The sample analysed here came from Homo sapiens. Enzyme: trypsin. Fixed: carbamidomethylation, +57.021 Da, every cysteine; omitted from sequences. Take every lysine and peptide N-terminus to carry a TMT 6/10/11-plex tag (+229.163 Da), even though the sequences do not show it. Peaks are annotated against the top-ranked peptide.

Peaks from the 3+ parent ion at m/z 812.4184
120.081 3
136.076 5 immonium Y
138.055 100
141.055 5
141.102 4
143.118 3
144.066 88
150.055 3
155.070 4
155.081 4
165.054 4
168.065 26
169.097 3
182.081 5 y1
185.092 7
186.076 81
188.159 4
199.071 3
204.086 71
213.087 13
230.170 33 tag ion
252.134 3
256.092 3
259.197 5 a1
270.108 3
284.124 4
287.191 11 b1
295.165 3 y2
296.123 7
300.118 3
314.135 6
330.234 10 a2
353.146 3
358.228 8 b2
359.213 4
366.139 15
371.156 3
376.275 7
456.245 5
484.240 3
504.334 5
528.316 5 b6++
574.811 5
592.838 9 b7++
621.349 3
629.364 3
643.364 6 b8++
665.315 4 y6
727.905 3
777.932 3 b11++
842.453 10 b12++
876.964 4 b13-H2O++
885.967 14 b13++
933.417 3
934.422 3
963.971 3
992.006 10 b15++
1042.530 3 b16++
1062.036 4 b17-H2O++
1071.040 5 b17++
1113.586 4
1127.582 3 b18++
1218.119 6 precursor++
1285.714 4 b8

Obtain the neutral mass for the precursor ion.
2434.233 Da, found by subtracting 1.00728 from the m/z and multiplying the difference by 3.

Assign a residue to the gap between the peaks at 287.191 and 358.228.
The peaks are 71.037 apart, matching alanine (A) with residue mass 71.037.

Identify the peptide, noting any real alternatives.
GAPNKEETPATESPDTGLY [0.99]

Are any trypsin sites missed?
Cleavage did not occur after K5; the total is 1.

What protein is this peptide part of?
Nucleobindin-1 (NUCB1, Q02818), residues 32 to 50.

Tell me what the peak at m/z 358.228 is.
At m/z 358.228 the ion is b2, which denotes the first 2 residues (GA), charge 1+.

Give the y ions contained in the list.
y1, y2 and y6.